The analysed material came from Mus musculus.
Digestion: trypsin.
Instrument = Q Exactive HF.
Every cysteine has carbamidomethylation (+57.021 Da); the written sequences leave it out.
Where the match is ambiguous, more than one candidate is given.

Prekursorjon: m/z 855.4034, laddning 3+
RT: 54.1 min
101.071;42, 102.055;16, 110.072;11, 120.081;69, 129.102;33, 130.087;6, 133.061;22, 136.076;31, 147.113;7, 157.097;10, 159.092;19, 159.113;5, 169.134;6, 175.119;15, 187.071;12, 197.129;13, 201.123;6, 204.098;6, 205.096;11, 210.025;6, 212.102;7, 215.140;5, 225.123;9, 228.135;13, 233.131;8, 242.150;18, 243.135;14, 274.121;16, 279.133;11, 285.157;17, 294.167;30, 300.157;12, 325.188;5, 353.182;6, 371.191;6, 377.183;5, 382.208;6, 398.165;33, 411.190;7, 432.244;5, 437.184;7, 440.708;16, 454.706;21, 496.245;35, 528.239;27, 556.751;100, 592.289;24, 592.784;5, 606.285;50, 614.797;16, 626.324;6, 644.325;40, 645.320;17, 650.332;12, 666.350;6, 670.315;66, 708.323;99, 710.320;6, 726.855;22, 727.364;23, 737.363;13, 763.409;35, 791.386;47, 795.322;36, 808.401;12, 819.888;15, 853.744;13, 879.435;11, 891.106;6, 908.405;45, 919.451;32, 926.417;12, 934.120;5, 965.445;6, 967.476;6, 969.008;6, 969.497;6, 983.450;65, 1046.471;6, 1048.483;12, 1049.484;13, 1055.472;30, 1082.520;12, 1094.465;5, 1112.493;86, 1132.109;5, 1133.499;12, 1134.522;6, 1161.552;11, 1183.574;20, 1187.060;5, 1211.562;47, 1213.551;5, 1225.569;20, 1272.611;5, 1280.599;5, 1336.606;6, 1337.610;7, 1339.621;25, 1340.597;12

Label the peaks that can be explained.
y1: 147.113
y4: 496.245
y6: 708.323
y9: 983.450
y11: 1225.569
b2: 294.167
b6: 795.322
b6 2+: 398.165
b7: 908.405
b7 2+: 454.706
b8: 1055.472
b8 2+: 528.239
b9: 1112.493
b9 2+: 556.751
b10: 1211.562
b10 2+: 606.285
b11: 1339.621
b11 2+: 670.315
b12 2+: 726.855
b14 2+: 819.888
y1-H2O: 129.102
y1-NH3: 130.087
y3-H2O: 377.183
y4-CH4SO: 432.244
y6-CH4SO: 644.325
y9-CH4SO: 919.451
y9-H2O: 965.445
y12-NH3: 1336.606
a10: 1183.574
int. GV: 157.097
int. EG: 187.071
int. FG: 205.096
int. LE-CO: 215.140
int. LE-H2O: 225.123
int. VQ: 228.135
int. QL: 242.150
int. LE: 243.135
int. GVQ: 285.157
int. LEG: 300.157
int. QLE-H2O: 353.182
int. QLE: 371.191
imm(Q): 101.071
imm(E): 102.055
imm(H): 110.072
imm(F): 120.081
y12-NH3 13C: 1337.610

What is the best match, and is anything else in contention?
- RHPCEDIFGVQLEGAFPDTM(+15.99)TK | 99%
Probable second peptide in the scan: LCYVALDFEQEM(+15.99)ATAASSSSLEK, charge 3, m/z 856.06; its peaks: b2 274.121, b3 437.184, y6 650.332, y7 737.363, y8 808.401